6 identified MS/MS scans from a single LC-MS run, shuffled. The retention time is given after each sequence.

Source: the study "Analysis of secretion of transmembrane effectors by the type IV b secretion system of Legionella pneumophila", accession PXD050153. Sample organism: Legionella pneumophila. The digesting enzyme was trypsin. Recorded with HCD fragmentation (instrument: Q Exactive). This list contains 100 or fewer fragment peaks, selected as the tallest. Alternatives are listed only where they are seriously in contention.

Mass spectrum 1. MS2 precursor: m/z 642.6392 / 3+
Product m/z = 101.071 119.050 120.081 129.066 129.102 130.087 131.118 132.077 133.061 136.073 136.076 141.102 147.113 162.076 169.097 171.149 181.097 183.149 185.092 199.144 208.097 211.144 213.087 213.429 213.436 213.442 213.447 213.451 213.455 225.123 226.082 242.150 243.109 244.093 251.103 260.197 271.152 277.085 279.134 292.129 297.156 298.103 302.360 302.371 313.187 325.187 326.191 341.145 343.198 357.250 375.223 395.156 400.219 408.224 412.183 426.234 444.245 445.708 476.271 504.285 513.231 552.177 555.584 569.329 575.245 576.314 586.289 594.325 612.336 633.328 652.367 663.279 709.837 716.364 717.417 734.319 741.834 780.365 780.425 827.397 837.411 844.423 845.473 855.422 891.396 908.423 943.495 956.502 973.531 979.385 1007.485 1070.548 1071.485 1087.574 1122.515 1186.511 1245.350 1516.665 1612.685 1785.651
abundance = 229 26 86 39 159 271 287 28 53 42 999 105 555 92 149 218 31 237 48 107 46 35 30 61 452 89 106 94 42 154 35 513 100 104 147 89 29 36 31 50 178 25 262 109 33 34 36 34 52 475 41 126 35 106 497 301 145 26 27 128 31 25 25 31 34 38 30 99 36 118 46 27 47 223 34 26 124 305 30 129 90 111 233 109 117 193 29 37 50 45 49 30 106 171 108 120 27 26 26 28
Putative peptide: LQTTPAQDYQM[Oxidation]EM[Oxidation]PIK
Conf.: 0.99
What each peak is: 101.071 [imm Q] | 129.102 [y1-H2O] | 130.087 [y1-NH3] | 136.076 [imm Y] | 141.102 [internal PA-CO] | 147.113 [y1] | 169.097 [internal PA] | 183.149 [internal PI-CO] | 211.144 [internal PI] | 225.123 [b2-NH3] | 242.150 [b2] | 244.093 [internal QD] | 260.197 [y2] | 277.085 [internal M[Oxidation]E] | 292.129 [internal YQ] | 297.156 [internal PAQ] | 325.187 [b3-H2O] | 343.198 [b3] | 357.250 [y3] | 412.183 [internal PAQD] | 426.234 [b4-H2O] | 444.245 [b4] | 445.708 [y7-H2O++] | 504.285 [y4] | 552.177 [internal QM[Oxidation]EM[Oxidation]] | 569.329 [y5-CH4SO] | 575.245 [internal PAQDY] | 594.325 [b6-H2O] | 612.336 [b6] | 633.328 [y5] | 709.837 [y12-CH4SO++] | 716.364 [y6-CH4SO] | 741.834 [y12++] | 780.365 [y6] | 837.411 [b8-H2O] | 844.423 [y7-CH4SO] | 855.422 [b8] | 891.396 [y7-NH3] | 908.423 [y7] | 1007.485 [y8-CH4SO] | 1071.485 [y8] | 1122.515 [y9-CH4SO] | 1186.511 [y9]
Elution time: 21.5 minutes

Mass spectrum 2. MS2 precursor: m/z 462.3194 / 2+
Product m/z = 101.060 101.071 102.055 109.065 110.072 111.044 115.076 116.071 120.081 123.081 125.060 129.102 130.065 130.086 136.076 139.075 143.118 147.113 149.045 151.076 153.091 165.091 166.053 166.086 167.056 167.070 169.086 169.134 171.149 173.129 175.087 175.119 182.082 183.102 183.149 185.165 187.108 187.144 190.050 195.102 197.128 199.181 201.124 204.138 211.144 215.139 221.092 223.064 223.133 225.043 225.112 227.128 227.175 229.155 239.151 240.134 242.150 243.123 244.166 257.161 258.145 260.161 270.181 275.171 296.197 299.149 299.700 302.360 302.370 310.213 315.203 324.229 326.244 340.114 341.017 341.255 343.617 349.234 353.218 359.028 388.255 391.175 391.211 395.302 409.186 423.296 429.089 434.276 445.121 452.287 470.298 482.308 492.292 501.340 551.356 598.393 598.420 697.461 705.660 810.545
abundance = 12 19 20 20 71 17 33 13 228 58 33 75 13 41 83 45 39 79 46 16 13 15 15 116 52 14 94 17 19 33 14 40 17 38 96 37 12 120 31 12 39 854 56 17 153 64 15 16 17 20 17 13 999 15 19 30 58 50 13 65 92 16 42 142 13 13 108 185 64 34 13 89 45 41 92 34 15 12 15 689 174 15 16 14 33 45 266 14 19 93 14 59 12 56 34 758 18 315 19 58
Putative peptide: LLVPIIQK
Conf.: 0.99
What each peak is: 101.071 [imm Q] | 129.102 [y1-H2O] | 130.086 [y1-NH3] | 147.113 [y1] | 169.134 [internal VP-CO] | 183.149 [internal PI-CO] | 197.128 [internal VP] | 199.181 [a2] | 211.144 [internal PI] | 227.175 [b2] | 242.150 [internal IQ] | 257.161 [y2-H2O] | 258.145 [y2-NH3] | 275.171 [y2] | 299.700 [y5++] | 310.213 [internal LVP] | 324.229 [internal PII] | 326.244 [b3] | 349.234 [y6++] | 388.255 [y3] | 395.302 [a4] | 423.296 [b4] | 452.287 [internal PIIQ] | 501.340 [y4] | 598.393 [y5] | 697.461 [y6] | 810.545 [y7]
Elution time: 34.9 minutes

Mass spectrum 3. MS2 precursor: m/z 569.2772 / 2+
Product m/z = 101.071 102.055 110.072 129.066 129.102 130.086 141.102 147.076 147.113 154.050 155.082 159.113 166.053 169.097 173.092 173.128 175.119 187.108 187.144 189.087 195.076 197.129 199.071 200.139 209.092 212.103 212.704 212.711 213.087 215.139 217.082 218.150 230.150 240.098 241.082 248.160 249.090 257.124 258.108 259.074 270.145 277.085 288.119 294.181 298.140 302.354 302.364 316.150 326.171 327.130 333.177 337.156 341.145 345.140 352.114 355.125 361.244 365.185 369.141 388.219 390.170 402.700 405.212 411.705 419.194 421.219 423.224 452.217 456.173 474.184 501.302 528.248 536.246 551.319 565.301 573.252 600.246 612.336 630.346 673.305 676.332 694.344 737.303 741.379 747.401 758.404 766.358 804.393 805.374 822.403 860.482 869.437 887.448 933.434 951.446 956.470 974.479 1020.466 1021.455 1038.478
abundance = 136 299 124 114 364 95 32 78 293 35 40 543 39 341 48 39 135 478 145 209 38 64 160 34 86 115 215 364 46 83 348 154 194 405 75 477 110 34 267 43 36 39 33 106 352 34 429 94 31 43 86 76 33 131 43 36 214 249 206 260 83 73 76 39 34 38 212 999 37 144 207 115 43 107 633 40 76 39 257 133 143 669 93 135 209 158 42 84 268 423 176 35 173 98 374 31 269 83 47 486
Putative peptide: VSEQEISM[Oxidation]AK
Conf.: 0.99
What each peak is: 101.071 [imm Q] | 102.055 [imm E] | 129.102 [y1-H2O] | 130.086 [y1-NH3] | 147.113 [y1] | 159.113 [a2] | 169.097 [b2-H2O] | 187.108 [b2] | 189.087 [internal SE-CO] | 199.071 [internal SE-H2O] | 200.139 [y2-H2O] | 217.082 [internal SE] | 218.150 [y2] | 240.098 [internal EQ-H2O] | 258.108 [internal EQ] | 298.140 [b3-H2O] | 316.150 [b3] | 327.130 [internal SEQ-H2O] | 345.140 [internal SEQ] | 365.185 [y3] | 388.219 [y4-CH4SO] | 402.700 [y7-H2O++] | 411.705 [y7++] | 419.194 [internal ISM[Oxidation]A] | 452.217 [y4] | 474.184 [internal SEQE] | 501.302 [y5-CH4SO] | 565.301 [y5] | 573.252 [b5] | 630.346 [y6-CH4SO] | 676.332 [y6-H2O] | 694.344 [y6] | 758.404 [y7-CH4SO] | 804.393 [y7-H2O] | 805.374 [y7-NH3] | 822.403 [y7] | 887.448 [y8-CH4SO] | 933.434 [y8-H2O] | 951.446 [y8] | 974.479 [y9-CH4SO] | 1020.466 [y9-H2O] | 1021.455 [y9-NH3] | 1038.478 [y9]
Elution time: 12.5 minutes

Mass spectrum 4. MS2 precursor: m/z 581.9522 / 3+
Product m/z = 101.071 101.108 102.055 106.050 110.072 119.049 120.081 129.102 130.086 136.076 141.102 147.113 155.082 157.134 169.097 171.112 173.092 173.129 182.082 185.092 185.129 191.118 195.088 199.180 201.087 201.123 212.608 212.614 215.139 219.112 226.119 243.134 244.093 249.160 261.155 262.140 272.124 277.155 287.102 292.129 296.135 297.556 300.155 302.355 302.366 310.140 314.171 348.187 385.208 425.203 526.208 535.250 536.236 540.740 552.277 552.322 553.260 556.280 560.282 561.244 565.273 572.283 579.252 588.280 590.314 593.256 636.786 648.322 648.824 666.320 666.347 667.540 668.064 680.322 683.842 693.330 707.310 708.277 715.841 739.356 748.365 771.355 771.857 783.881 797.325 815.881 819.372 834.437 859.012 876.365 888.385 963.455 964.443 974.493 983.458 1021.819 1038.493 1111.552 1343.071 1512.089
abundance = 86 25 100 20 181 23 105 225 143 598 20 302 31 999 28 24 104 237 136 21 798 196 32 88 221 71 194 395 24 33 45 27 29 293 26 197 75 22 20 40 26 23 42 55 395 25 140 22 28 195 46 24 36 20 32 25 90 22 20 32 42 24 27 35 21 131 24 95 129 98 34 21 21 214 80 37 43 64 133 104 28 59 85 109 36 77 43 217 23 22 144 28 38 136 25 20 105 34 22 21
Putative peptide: LAEAPSHGM[Oxidation]PALQYDK
Conf.: 0.99
What each peak is: 101.071 [imm Q] | 101.108 [imm K] | 102.055 [imm E] | 110.072 [imm H] | 129.102 [y1-H2O] | 130.086 [y1-NH3] | 136.076 [imm Y] | 141.102 [internal AP-CO] | 147.113 [y1] | 157.134 [a2] | 169.097 [internal AP] | 173.092 [internal AE-CO] | 185.092 [internal PS] | 185.129 [b2] | 195.088 [internal HG] | 201.087 [internal AE] | 262.140 [y2] | 272.124 [internal AEA] | 292.129 [internal QY] | 314.171 [b3] | 385.208 [b4] | 425.203 [y3] | 526.208 [internal PSHGM[Oxidation]] | 535.250 [y4-H2O] | 536.236 [y4-NH3] | 553.260 [y4] | 556.280 [y10-CH4SO++] | 588.280 [y10++] | 648.322 [y12-CH4SO++] | 648.824 [y12-CH4SO++ isotope] | 666.347 [y5] | 680.322 [y12++] | 683.842 [y13-CH4SO++] | 715.841 [y13++] | 771.355 [y14-H2O++] | 771.857 [y14-H2O++ isotope] | 783.881 [y15-CH4SO++] | 815.881 [y15++] | 834.437 [y7] | 963.455 [y8-H2O] | 964.443 [y8-NH3] | 974.493 [y9-CH4SO] | 1038.493 [y9] | 1111.552 [y10-CH4SO]
Elution time: 17.5 minutes

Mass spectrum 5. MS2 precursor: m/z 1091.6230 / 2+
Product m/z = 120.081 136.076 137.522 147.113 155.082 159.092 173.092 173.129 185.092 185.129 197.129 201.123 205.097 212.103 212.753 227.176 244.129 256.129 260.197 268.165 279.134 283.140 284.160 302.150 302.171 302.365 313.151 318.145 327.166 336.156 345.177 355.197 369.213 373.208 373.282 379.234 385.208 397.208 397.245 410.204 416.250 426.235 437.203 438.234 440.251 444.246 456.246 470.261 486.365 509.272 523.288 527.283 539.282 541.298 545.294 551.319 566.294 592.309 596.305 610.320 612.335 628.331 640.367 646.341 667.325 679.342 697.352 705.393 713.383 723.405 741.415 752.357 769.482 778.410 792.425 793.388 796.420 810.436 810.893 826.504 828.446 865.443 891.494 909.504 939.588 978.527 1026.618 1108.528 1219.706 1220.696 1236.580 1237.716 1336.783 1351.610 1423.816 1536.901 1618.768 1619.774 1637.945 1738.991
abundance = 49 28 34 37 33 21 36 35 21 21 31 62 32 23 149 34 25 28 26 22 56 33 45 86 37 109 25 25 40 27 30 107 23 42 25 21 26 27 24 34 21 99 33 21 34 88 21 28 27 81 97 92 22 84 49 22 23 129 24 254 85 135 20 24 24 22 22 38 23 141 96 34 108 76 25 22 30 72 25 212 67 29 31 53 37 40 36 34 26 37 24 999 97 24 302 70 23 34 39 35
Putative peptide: SITAATTISVPNSLGPGELLLK
Conf.: 0.99
What each peak is: 147.113 [y1] | 155.082 [internal GP] | 173.092 [internal TA] | 173.129 [a2] | 197.129 [internal VP] | 201.123 [b2] | 212.103 [internal PN] | 227.176 [internal LL] | 244.129 [internal TAA] | 260.197 [y2] | 268.165 [internal LGP] | 284.160 [b3-H2O] | 302.171 [b3] | 345.177 [internal TAAT] | 355.197 [b4-H2O] | 373.208 [b4] | 373.282 [y3] | 397.208 [internal PGEL] | 397.245 [internal ISVP] | 416.250 [a5] | 426.235 [b5-H2O] | 444.246 [b5] | 486.365 [y4] | 527.283 [b6-H2O] | 545.294 [b6] | 566.294 [internal PNSLGP] | 628.331 [b7-H2O] | 646.341 [b7] | 741.415 [b8-H2O] | 769.482 [y7] | 826.504 [y8] | 828.446 [b9-H2O] | 939.588 [y9] | 1026.618 [y10] | 1219.706 [y12-H2O] | 1220.696 [y12-NH3] | 1237.716 [y12] | 1336.783 [y13] | 1423.816 [y14] | 1536.901 [y15] | 1637.945 [y16] | 1738.991 [y17]
Elution time: 47.6 minutes

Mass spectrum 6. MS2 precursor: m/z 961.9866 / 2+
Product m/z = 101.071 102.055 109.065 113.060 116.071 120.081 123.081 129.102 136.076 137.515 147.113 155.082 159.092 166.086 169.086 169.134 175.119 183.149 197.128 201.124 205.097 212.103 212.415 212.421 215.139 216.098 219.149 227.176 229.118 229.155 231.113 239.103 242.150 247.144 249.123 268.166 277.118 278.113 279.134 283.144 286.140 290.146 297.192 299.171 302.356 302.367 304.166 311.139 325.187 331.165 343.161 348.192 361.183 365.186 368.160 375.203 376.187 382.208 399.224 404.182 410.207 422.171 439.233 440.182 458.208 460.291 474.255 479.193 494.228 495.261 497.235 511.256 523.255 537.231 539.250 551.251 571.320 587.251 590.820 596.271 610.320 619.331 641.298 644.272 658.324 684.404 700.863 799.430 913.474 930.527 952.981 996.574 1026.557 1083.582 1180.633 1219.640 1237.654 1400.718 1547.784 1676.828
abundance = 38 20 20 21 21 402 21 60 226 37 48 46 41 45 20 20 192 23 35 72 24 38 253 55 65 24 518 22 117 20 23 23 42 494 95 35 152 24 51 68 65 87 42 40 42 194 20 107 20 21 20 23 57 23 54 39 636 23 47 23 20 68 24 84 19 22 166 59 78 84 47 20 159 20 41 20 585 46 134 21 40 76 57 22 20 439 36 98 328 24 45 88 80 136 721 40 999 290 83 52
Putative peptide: FVEFYGPGLNDLPLADR
Conf.: 0.99
What each peak is: 102.055 [imm E] | 120.081 [imm F] | 136.076 [imm Y] | 155.082 [internal GP] | 175.119 [y1] | 201.124 [internal VE-CO] | 212.103 [internal GPG] | 219.149 [a2] | 229.118 [internal VE] | 247.144 [b2] | 249.123 [internal EF-CO] | 268.166 [internal PGL] | 277.118 [internal EF] | 283.144 [internal FY-CO] | 290.146 [y2] | 311.139 [internal FY] | 325.187 [internal GPGL] | 343.161 [internal LND] | 348.192 [a3] | 361.183 [y3] | 368.160 [internal FYG] | 376.187 [b3] | 382.208 [internal PGLN] | 422.171 [internal EFY-H2O] | 440.182 [internal EFY] | 495.261 [a4] | 497.235 [internal PGLND] | 523.255 [b4] | 539.250 [internal VEFY] | 571.320 [y5] | 590.820 [y11++] | 610.320 [y12-H2O++] | 619.331 [y12++] | 684.404 [y6] | 700.863 [y13++] | 799.430 [y7] | 913.474 [y8] | 952.981 [precursor-H2O++] | 1026.557 [y9] | 1083.582 [y10] | 1180.633 [y11] | 1219.640 [y12-H2O] | 1237.654 [y12] | 1400.718 [y13] | 1547.784 [y14] | 1676.828 [y15]
Elution time: 47.3 minutes